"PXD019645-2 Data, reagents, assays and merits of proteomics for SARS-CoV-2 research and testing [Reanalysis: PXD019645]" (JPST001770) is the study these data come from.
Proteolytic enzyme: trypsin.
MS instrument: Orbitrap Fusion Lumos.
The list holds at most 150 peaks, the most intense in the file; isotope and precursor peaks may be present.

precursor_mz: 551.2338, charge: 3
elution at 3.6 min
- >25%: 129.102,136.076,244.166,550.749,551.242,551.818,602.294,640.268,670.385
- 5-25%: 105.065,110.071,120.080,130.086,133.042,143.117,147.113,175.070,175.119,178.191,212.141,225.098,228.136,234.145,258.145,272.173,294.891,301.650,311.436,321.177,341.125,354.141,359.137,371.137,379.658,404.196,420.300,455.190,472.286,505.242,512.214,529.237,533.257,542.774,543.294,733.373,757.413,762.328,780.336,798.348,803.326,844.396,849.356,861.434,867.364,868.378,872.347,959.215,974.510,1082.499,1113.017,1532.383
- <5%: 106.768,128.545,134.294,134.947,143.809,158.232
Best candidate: SHETGQYSC[Carbamidomethyl]PTC[Carbamidomethyl]PK
Probability: 99%
Calculated monoisotopic mass: 1650.6766 Da; Cleavages seen: 12 of 13
Assigned peaks:
mz,ion
110.071,imm. H
129.102,y(1)-H2O
130.086,y(1)-NH3
133.042,imm. C(cam)
136.076,imm. Y
147.113,y(1)
225.098,b(2)
244.166,y(2)
301.650,y(5)++
341.125,C[Carbamidomethyl]PT-H2O internal
354.141,b(3)
359.137,C[Carbamidomethyl]PT internal
404.196,y(3)
455.190,b(4)
505.242,y(4)
512.214,b(5)
602.294,y(5)
640.268,b(6)
762.328,y(6)
803.326,b(7)
849.356,y(7)
872.347,b(8)-H2O